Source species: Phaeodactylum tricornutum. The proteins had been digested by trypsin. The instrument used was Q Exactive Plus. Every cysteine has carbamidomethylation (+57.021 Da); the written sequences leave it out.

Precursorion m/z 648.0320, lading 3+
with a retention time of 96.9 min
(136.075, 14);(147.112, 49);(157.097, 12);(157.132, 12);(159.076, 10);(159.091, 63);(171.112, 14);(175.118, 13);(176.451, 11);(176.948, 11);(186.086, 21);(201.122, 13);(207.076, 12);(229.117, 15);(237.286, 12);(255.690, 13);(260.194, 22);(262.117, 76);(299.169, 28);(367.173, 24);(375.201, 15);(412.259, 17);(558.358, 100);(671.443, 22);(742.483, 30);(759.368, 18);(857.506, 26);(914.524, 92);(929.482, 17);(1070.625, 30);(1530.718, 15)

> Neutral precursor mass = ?
1941.074 Da, where the mass equals 3 times (m/z − 1.00728).

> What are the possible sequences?
* FNLPTWLGVGDAIGQLLK | 99%

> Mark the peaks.
147.11 [y1]; 157.10 [GV internal]; 159.09 [immonium W]; 171.11 [LG internal]; 186.09 [GQ internal]; 260.19 [y2]; 262.12 [b2]; 299.17 [IGQ internal]; 375.20 [b3]; 558.36 [y5]; 671.44 [y6]; 742.48 [y7]; 857.51 [y8]; 914.52 [y9]; 929.48 [b8]; 1070.63 [y11]

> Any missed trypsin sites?
No missed cleavages.